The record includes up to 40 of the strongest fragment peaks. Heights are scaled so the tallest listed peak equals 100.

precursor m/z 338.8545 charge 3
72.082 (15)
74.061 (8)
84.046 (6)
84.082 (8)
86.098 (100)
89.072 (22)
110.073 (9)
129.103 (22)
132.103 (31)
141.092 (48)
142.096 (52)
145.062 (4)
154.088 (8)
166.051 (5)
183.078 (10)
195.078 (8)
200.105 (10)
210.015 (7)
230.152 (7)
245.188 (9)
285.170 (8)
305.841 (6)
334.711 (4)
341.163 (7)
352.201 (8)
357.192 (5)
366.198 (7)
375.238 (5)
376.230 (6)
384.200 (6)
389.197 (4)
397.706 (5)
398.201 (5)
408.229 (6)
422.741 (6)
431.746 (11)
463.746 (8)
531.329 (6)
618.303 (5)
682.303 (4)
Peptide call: AQM[+15.9949]GHTKIL [99%]
Formula: C43H75N13O13S
Monoisotopic mass: 1013.5328 Da
Share of listed intensity explained: 42%
Protein match: Ankyrin repeat and SOCS box protein 3 (ASB3, Q9Y575)
Residues: 255-263
Residues whose order the peaks leave open: A1-Q2, G4-K7
Interpreted peaks:
Imm-T: 74.061
Imm-Q-NH3: 84.046
Imm-K-NH3: 84.082
Imm-L/I: 86.098
Imm-H: 110.073
y1: 132.103
b2-NH3: 183.078
b2: 200.105
y2: 245.188
y6++: 334.711
y7-CH4SO++: 376.230
y7++: 408.229
y8-NH3++: 463.746

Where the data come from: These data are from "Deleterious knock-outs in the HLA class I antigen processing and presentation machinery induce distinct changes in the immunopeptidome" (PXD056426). Taxon: Homo sapiens. Conditions of this sample: strain: HAP1; material: cultured cells; extract: HLA class I immunopeptides (W6/32 immunoprecipitation). Measurement was carried out with no protease digestion. Mass spectrometer Q Exactive HF, fragmentation HCD.